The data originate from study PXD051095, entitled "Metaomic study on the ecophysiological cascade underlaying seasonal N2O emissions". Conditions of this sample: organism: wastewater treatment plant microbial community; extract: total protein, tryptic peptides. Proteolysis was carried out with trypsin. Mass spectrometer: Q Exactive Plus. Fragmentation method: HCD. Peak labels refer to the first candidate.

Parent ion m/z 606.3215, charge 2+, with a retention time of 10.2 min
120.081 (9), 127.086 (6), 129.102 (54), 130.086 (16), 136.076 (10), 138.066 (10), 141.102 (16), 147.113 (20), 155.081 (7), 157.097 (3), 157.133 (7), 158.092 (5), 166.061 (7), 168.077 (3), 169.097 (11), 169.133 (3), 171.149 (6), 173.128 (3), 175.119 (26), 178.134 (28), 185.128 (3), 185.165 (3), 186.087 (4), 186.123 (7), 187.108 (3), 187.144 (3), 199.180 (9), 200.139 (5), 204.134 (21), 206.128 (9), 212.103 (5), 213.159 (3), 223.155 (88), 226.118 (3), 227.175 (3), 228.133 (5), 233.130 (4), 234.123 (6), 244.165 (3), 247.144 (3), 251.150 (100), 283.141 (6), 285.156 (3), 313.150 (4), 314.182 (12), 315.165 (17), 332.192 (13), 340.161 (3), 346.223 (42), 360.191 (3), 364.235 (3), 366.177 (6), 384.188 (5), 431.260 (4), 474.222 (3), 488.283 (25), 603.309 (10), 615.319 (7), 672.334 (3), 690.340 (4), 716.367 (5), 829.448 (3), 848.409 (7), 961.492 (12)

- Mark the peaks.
  129.102 → y1-H2O
130.086 → y1-NH3
147.113 → y1
157.097 → internal GV
158.092 → internal QG-CO
186.087 → internal QG
186.123 → y2-H2O
187.108 → y2-NH3
199.180 → internal LL-CO
200.139 → internal VQ-CO
204.134 → y2
223.155 → a2
227.175 → internal LL
228.133 → internal VQ
251.150 → b2
285.156 → internal GVQ
314.182 → y3-H2O
315.165 → y3-NH3
332.192 → y3
346.223 → b3-H2O
364.235 → b3
431.260 → y4
488.283 → y5
603.309 → y6
672.334 → y7-H2O
690.340 → y7
848.409 → y9
961.492 → y10

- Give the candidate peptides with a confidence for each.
  HLLGTSN(+0.98)GVQGK
ID confidence: very strong, 99%

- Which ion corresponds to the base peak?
  The peak at m/z 251.150 is the ion b2, which here means the first 2 residues (HL), charge 1+.

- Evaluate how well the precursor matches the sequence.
  Theory gives m/z 606.3226; the error is then -1.8 ppm.

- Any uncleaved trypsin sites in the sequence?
  No, none.